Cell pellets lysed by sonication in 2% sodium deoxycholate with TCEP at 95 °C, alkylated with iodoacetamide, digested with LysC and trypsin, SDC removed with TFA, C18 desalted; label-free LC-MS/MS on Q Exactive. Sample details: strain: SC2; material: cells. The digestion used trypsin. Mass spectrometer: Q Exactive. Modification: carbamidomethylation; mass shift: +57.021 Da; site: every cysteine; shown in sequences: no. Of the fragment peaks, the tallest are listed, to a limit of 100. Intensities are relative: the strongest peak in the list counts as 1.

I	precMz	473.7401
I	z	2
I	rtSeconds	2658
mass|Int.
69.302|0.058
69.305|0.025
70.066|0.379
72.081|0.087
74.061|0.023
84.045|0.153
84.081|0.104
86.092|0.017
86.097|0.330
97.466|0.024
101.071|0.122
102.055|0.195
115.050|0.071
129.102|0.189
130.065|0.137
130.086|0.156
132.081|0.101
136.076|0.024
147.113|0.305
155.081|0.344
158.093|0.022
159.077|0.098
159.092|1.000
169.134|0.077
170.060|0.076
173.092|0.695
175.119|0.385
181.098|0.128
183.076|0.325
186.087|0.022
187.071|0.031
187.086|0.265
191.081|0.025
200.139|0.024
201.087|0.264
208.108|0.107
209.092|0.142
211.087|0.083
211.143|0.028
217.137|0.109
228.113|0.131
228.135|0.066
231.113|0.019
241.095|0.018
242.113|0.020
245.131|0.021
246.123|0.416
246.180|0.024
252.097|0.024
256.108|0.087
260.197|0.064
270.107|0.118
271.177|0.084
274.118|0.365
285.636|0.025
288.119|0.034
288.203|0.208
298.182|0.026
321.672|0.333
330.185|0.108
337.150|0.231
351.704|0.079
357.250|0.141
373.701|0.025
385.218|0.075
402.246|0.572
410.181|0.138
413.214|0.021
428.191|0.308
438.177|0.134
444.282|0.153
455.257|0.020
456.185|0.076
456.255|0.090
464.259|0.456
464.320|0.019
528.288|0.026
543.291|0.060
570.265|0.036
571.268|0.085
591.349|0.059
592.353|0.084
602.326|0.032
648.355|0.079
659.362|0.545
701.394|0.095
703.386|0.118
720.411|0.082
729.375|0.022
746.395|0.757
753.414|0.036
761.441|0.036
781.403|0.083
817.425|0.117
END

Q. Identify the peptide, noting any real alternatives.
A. EASWANIR
ID confidence: high, 99%

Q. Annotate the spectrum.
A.
Imm-W: 159.09
y6: 746.40
a2: 173.09
y3: 402.25
y5: 659.36
int SW-CO: 246.12
y1: 175.12
int SW: 274.12
y5-NH3++: 321.67
Imm-L/I: 86.10
b2-H2O: 183.08
b2: 201.09
y2: 288.20
a1: 102.06
Imm-E-H2O: 84.05
b3-H2O: 270.11
y7: 817.43
y5++: 330.19
int AS: 159.08
y4-NH3: 456.26
int SW-H2O: 256.11
y2-NH3: 271.18
b4-H2O: 456.19
y3-NH3: 385.22
int NI: 228.14
b3: 288.12
y6++: 373.70
int NI-CO: 200.14
y6-NH3: 729.38
y1-NH3: 158.09
int AN: 186.09

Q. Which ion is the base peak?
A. The peak at m/z 159.092 is Imm-W: the immonium ion of tryptophan.

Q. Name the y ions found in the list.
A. y1, y2, y3, y5, y6 and y7.

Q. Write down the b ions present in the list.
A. b2 and b3.